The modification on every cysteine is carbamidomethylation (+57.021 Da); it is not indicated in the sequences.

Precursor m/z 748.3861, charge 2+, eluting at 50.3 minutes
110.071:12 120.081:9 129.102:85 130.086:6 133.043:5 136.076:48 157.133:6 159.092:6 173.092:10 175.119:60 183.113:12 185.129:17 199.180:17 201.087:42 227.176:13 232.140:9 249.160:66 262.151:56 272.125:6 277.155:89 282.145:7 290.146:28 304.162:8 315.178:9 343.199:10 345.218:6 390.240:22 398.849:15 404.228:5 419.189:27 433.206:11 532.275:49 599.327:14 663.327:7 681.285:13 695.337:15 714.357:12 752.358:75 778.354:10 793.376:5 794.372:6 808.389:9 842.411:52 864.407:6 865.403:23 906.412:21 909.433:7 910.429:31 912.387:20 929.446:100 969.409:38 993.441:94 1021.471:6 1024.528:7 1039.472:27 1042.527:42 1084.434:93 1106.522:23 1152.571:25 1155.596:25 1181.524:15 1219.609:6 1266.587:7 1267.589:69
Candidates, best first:
1) YLLLSGADM[Oxidation]NAVGR: high
Chemical formula: C64H106N18O21S
Bonds covered: 8 of 13
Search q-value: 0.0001
Precursor neutral mass: 1494.758 Da
Peak labels: y1 at 175.12, y2 at 232.14, y6 at 663.33, y7 at 778.35, y9 at 906.41, y10 at 993.44, y11 at 1106.52, y12 at 1219.61, b2 at 277.16, b3 at 390.24, y6-64 at 599.33, y7-64 at 714.36, y9-64 at 842.41, y10-64 at 929.45, y11-64 at 1042.53, a2 at 249.16, imm. Y at 136.08

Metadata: Species of origin: Schistosoma mansoni. Peptides were generated by digestion with trypsin.